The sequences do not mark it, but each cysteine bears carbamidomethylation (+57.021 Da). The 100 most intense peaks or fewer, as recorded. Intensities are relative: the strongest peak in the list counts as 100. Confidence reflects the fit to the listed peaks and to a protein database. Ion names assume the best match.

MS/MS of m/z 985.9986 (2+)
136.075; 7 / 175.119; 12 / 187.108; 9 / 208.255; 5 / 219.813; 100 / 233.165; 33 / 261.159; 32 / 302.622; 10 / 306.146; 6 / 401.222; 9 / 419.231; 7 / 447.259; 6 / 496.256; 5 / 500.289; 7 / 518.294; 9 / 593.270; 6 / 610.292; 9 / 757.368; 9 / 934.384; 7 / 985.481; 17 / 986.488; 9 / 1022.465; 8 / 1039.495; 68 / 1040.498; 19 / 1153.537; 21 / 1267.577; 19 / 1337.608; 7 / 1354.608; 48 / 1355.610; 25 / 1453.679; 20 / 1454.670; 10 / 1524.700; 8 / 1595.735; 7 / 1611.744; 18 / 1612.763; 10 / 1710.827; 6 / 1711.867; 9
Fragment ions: 1039.495 is y(9); 1354.608 is y(12); 233.165 is a(2); 261.159 is b(2); 1355.610 is y(12) iso1; 1153.537 is y(10); 1453.679 is y(13); 1267.577 is y(11); 1040.498 is y(9) iso1; 1611.744 is y(15); 175.119 is y(1); 1454.670 is y(13) iso1; 610.292 is y(5); 518.294 is b(5); 187.108 is int(VS); 757.368 is y(6); 1524.700 is y(14); 1022.465 is y(9)-NH3; 500.289 is b(5)-H2O; 136.075 is imm. Y; 447.259 is b(4); 593.270 is y(5)-NH3; 1710.827 is y(16); 496.256 is y(4)
Leading candidate: FLVSAVSNNPNAFNTGYR, 90%
Monoisotopic mass: 1969.9646 Da | Share of listed intensity explained: 67% | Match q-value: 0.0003 | Measured neutral mass: 1969.983 Da | Stretches of unproven order: F1-L2, P10-A12, T15-Y17

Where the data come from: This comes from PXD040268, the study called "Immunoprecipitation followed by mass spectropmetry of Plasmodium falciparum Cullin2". Organism(s): Plasmodium falciparum 3D7. Experimental condition: material: asexual blood-stage parasites (saponin-isolated); genotype: PfCullin-2-cDDHA knock-in (HA-tagged); treatment: bait PfCullin-2-HA; extract: anti-HA immunoprecipitate. The sample was digested using trypsin. The peptide ions were fragmented by HCD; the mass spectrometer was Q Exactive HF.